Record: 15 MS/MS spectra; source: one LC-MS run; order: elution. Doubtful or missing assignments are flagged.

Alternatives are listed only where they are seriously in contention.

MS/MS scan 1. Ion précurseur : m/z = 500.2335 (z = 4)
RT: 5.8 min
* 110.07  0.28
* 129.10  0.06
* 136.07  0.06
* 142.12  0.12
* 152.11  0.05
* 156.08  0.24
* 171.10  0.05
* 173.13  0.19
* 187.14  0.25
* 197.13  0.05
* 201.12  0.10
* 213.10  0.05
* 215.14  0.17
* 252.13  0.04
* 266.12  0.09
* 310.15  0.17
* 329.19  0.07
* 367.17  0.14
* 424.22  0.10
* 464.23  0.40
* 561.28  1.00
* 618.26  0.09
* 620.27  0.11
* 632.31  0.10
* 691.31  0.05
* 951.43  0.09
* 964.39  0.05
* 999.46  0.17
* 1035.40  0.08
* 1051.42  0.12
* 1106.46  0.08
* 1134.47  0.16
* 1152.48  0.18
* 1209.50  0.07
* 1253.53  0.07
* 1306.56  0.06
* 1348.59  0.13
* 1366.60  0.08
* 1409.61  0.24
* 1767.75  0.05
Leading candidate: LTVASHEEM(ox)HNTAPPGPGH
Confidence: fairly high
Molecular formula: C84H128N26O29S | Mass error: -0.6 ppm
Peak identities:
561.28  y6
464.23  y5
110.07  imm. H
187.14  a2
156.08  y1
173.13  int TV-CO
310.15  y3
999.46  prec 2+
215.14  b2
367.17  y4
1348.59  b12-H2O
201.12  int TV
632.31  y7
1366.60  b12
197.13  b2-H2O
213.10  y2
252.13  int PPG

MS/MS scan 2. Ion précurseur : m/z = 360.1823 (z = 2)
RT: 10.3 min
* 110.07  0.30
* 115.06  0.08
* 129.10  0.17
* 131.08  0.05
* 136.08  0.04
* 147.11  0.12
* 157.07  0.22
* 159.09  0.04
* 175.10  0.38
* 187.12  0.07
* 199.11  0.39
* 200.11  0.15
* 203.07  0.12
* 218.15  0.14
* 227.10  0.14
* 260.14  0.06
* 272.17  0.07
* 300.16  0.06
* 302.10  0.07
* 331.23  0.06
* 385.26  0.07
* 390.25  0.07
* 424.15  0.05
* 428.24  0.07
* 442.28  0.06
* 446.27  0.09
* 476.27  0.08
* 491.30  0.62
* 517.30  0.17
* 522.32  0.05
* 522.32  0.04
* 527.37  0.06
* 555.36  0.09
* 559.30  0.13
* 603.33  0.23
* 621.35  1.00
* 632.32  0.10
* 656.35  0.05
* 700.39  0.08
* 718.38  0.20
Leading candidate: SDADIAK
Confidence: fairly high
Molecular formula: C29H50N8O13 | Mass error: +0.4 ppm
Peak identities:
517.30  y5
129.10  y1-H2O
218.15  y2
147.11  y1
203.07  b2
632.32  y6
446.27  y4
331.23  y3

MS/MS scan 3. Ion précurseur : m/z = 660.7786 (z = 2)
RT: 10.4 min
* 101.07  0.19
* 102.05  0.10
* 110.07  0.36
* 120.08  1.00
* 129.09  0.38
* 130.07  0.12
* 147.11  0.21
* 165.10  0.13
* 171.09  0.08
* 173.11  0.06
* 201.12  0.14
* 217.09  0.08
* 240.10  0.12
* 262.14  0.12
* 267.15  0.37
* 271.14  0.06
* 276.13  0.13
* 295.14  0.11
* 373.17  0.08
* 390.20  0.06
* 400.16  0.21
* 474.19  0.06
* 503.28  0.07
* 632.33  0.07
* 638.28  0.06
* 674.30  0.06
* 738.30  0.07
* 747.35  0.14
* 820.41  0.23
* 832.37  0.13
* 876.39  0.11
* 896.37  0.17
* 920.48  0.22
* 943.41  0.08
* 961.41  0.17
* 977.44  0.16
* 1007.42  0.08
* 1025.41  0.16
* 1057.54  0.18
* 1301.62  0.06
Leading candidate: FFEGTAEEM(ox)DK selected as M+1
Confidence: medium
Peak identities:
120.08  imm. F
267.15  a2
896.37  y8
961.41  y9-CH4SO
1025.41  y9
832.37  y8-CH4SO
262.14  y2
295.14  b2
102.05  imm. E
738.30  y6
674.30  y6-CH4SO

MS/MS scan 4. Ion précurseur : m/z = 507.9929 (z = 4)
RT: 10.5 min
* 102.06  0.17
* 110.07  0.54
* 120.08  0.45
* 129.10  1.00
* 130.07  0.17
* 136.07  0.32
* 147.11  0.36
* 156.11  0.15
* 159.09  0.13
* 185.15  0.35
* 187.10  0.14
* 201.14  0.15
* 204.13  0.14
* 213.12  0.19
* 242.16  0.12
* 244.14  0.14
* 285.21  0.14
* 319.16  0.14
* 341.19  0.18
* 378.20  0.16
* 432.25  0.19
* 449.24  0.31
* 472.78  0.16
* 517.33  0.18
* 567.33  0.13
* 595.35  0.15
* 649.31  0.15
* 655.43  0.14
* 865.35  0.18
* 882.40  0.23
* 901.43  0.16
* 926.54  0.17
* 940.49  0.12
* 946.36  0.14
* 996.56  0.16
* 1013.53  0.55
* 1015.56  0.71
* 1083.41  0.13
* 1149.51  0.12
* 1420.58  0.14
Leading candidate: YFHAPHEPTSPDSLAGSSK selected as M+1
Confidence: low
Peak identities:
110.07  imm. H
120.08  imm. F
136.07  imm. Y
449.24  y5
882.40  b7
102.06  imm. E
378.20  y4
1149.51  b10-H2O

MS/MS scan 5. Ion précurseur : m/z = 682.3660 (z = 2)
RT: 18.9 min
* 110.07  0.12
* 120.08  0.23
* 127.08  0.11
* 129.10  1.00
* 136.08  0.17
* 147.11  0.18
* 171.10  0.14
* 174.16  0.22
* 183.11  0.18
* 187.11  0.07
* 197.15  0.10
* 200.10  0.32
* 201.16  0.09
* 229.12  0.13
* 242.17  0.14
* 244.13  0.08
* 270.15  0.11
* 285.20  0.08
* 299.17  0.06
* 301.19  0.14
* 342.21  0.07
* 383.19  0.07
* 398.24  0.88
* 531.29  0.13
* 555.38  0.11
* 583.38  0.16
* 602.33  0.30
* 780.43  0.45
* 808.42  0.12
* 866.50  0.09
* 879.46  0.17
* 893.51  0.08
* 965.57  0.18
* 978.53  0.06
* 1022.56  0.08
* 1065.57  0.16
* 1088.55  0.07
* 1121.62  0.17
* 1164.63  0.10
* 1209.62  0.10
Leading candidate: AQVSVAAQN(deam)AYLK
Confidence: medium
Alternative assignments: AQVSVAAQ(deam)NAYLK (very low)
These differ only in where the modification sits.
Peak identities, taking the likeliest candidate:
129.10  y1-H2O
200.10  b2
879.46  y8
136.08  imm. Y
1065.57  y10
808.42  y7
1164.63  y11
978.53  y9

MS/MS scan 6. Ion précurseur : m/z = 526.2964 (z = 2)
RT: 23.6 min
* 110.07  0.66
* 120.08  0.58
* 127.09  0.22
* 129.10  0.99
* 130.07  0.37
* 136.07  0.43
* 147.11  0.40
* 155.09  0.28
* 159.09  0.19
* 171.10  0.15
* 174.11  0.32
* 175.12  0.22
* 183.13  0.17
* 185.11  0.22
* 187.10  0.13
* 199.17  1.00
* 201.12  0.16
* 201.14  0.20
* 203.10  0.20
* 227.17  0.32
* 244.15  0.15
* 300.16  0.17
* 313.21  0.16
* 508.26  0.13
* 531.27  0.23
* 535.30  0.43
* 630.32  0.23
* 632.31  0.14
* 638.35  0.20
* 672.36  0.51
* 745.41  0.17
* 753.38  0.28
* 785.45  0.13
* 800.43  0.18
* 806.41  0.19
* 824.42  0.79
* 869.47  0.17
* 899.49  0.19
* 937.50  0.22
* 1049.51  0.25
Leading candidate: LLADIYQSK selected as M+1
Confidence: high
Molecular formula: C48H79N11O15
Peak identities:
824.42  y7
136.07  imm. Y
753.38  y6
937.50  y8
638.35  y5
806.41  y7-H2O
800.43  b7-NH3

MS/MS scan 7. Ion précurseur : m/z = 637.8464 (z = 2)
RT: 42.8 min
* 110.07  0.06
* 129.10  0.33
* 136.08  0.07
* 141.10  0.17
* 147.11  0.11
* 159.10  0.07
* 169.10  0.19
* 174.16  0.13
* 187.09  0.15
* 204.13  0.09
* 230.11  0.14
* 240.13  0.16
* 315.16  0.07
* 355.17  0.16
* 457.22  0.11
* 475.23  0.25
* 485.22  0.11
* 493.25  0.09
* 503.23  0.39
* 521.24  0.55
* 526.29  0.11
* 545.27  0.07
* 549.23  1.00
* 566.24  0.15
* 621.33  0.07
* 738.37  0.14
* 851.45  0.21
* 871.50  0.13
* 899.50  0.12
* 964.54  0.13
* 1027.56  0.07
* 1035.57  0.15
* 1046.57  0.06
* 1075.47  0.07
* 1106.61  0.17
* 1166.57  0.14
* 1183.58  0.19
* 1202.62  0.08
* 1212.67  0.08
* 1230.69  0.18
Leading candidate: APAALLYEDALK
Confidence: fairly high
Molecular formula: C59H95N13O18 | Mass error: -10.6 ppm
Peak identities:
129.10  y1-H2O
851.45  y7
169.10  b2
141.10  a2
1106.61  y10
240.13  b3
1035.57  y9
738.37  y6
964.54  y8
147.11  y1
136.08  imm. Y

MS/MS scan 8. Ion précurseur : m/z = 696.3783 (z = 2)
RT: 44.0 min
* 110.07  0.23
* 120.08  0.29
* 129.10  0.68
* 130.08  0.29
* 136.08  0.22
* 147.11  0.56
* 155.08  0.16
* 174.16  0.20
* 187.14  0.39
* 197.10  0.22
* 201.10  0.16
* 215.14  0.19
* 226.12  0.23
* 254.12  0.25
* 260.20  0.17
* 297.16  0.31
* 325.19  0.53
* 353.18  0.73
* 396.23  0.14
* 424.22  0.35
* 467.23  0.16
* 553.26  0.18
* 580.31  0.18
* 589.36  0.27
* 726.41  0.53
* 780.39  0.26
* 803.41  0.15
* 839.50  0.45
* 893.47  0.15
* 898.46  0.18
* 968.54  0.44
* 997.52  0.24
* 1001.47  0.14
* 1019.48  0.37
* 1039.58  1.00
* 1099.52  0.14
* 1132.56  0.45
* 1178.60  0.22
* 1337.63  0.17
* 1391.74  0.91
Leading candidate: VN(-nh3)GVAELHSELIK
Confidence: medium
Peak identities:
1039.58  y9
353.18  b4
129.10  y1-H2O
147.11  y1
325.19  a4
726.41  y6
1132.56  b11
839.50  y7
968.54  y8
1019.48  b10
424.22  b5
130.08  y1-NH3
589.36  y5
254.12  b3
226.12  a3
110.07  imm. H
553.26  b6
260.20  y2
803.41  b8
1001.47  b10-H2O
396.23  a5

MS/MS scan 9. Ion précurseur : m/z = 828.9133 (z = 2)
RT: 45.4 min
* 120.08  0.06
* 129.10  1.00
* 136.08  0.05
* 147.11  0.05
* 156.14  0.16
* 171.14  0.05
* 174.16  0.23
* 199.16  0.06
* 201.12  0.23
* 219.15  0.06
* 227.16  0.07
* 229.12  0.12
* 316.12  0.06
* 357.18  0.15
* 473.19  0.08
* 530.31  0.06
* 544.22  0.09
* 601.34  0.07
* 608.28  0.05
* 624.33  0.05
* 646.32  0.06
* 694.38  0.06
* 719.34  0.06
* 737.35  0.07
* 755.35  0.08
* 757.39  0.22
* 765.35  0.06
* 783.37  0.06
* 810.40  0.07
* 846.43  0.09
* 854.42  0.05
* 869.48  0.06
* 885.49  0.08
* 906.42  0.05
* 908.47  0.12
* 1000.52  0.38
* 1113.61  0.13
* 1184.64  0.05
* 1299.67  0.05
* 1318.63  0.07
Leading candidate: DIEDAIN(deam)GNIAHFVK
Confidence: high
Molecular formula: C73H113N19O25 | Mass error: -2.1 ppm
Peak identities:
129.10  y1-H2O
1000.52  y9
201.12  a2
357.18  int AIN(deam)G
1113.61  y10
229.12  b2
544.22  b5
473.19  b4
885.49  y8
601.34  y5
530.31  y4
120.08  imm. F
1184.64  y11
147.11  y1
1299.67  y12

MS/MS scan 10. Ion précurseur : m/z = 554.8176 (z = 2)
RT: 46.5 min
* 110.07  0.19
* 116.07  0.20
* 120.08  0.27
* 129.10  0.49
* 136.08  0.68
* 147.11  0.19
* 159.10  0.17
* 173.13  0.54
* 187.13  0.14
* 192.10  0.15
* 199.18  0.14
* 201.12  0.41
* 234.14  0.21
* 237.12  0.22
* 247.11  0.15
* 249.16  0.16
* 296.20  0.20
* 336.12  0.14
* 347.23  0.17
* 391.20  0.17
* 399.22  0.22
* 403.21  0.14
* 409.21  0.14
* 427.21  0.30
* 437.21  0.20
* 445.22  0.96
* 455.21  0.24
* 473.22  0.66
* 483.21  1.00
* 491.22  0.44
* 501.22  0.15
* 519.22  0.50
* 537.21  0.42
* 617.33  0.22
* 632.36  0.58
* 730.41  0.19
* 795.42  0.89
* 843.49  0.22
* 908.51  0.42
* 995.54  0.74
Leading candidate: ISLYGDLLSK
Confidence: high
Molecular formula: C51H85N11O16 | Mass error: +2.8 ppm
Peak identities:
795.42  y7
995.54  y9
136.08  imm. Y
632.36  y6
173.13  a2
129.10  y1-H2O
908.51  y8
201.12  b2
399.22  int GDLL
234.14  y2
296.20  b3-H2O
147.11  y1
347.23  y3
336.12  int YGD

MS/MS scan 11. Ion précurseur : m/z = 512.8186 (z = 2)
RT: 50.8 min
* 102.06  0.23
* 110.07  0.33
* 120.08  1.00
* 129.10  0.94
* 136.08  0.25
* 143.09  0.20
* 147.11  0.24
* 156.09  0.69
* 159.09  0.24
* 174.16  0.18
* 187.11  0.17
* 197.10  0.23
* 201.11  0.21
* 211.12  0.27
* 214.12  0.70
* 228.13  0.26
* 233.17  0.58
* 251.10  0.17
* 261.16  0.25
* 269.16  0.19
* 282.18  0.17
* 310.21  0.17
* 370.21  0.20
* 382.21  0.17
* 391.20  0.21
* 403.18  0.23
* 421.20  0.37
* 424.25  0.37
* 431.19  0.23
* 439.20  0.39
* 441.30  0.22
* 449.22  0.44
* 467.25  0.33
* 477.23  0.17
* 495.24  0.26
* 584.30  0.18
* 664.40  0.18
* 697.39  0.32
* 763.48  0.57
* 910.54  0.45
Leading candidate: IFVQYLLK selected as M+1
Confidence: medium
Alternative assignments: LFVIVAFSK selected as M+1 (very low)
More than one peptide fits the precursor and some of the fragments.
Peak identities, taking the likeliest candidate:
120.08  imm. F
129.10  y1-H2O
233.17  a2
763.48  y6
910.54  y7
261.16  b2
136.08  imm. Y
147.11  y1
391.20  int VQY
664.40  y5

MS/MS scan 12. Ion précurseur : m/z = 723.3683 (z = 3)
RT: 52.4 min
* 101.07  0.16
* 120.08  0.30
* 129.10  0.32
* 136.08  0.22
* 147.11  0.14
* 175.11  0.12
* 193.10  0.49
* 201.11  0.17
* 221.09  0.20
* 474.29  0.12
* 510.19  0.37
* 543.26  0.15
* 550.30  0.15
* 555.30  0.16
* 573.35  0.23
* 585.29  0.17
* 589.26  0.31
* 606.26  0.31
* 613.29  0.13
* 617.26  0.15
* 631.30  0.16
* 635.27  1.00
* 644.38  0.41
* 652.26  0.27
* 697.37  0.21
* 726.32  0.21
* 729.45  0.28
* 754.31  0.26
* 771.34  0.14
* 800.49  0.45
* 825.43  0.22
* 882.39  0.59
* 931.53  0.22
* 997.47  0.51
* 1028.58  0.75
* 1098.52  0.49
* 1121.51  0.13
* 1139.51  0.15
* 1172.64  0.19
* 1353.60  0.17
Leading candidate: ADAHDPFQIGSPMAGVVVEVK selected as M+1
Confidence: fairly high
Molecular formula: C96H151N25O30S
Peak identities:
1028.58  y10
882.39  b8
800.49  y8
510.19  b5
120.08  imm. F
729.45  y7
754.31  b7
931.53  y9
726.32  a7
1172.64  y12
101.07  imm. Q
555.30  int PMAGVV
1139.51  b11
1121.51  b11-H2O
474.29  y4

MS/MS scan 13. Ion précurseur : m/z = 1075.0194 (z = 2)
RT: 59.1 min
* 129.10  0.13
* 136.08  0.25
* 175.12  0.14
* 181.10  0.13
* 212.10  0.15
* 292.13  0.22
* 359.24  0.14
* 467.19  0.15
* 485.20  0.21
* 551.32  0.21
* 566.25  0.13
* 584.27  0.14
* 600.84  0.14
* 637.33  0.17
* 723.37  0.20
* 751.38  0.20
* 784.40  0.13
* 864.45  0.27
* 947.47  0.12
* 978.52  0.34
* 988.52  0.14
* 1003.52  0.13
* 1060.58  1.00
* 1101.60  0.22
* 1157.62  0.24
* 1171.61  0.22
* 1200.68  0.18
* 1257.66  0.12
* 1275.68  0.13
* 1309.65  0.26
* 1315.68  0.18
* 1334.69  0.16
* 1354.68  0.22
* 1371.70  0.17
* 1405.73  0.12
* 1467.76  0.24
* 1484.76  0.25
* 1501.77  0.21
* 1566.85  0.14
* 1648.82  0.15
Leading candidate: N(deam)GTQVENADQILQDAQYLK
Confidence: medium
Peak identities:
978.52  y8
136.08  imm. Y
551.32  y4
1501.77  y13-H2O
751.38  y13-H2O 2+
1334.69  y11
1648.82  y14
129.10  y1-H2O
1405.73  y12

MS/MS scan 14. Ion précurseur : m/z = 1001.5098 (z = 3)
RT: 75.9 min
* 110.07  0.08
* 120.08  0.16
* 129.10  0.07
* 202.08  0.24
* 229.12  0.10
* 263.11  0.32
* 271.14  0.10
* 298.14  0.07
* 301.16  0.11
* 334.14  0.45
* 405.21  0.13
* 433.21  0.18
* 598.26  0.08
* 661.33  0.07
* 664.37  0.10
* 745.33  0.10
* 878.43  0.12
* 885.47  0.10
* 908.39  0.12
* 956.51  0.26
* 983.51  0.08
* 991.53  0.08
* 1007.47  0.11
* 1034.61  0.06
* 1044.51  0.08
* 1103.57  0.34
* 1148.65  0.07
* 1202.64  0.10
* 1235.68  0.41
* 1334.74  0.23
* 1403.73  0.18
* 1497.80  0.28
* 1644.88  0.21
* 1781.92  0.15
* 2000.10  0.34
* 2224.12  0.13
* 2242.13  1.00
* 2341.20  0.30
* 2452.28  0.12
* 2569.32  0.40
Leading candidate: FDAVVEVPAEYHFYVSNSGLLFQTLR selected as M+1
Confidence: high
Molecular formula: C141H205N33O40
Peak identities:
2242.13  y19
334.14  b3
1235.68  y11
2569.32  y22
263.11  b2
2341.20  y20
1497.80  y13
202.08  int SN
1334.74  y12
1644.88  y14
433.21  b4
120.08  imm. F
1781.92  y15
405.21  a4
2224.12  y19-H2O
745.33  int PAEYHF
229.12  int VE
110.07  imm. H
661.33  b6
298.14  int PAE
1148.65  y10
1034.61  y9

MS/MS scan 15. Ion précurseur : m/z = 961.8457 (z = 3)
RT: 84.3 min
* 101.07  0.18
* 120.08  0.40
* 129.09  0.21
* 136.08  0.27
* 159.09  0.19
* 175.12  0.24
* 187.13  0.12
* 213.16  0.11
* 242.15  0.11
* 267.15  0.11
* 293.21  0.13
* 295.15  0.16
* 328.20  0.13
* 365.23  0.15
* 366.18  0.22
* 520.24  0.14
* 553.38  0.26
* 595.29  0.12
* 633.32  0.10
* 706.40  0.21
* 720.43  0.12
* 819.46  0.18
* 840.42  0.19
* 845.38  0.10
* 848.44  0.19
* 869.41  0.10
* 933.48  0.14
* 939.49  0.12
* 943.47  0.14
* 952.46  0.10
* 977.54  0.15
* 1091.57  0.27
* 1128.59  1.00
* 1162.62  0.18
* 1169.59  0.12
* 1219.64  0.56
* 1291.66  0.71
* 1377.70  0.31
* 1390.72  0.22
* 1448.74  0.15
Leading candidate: FFALQVLSEQAQAASAGANQETLFALR selected as M+2
Confidence: fairly high
Molecular formula: C129H201N35O40
Peak identities:
1219.64  y11
120.08  imm. F
1377.70  y13
1091.57  y9
175.12  y1
366.18  b3
706.40  b6
1162.62  y10
101.07  imm. Q
295.15  b2
1448.74  y14
977.54  y8
720.43  y6
267.15  a2

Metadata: For digestion, trypsin was used.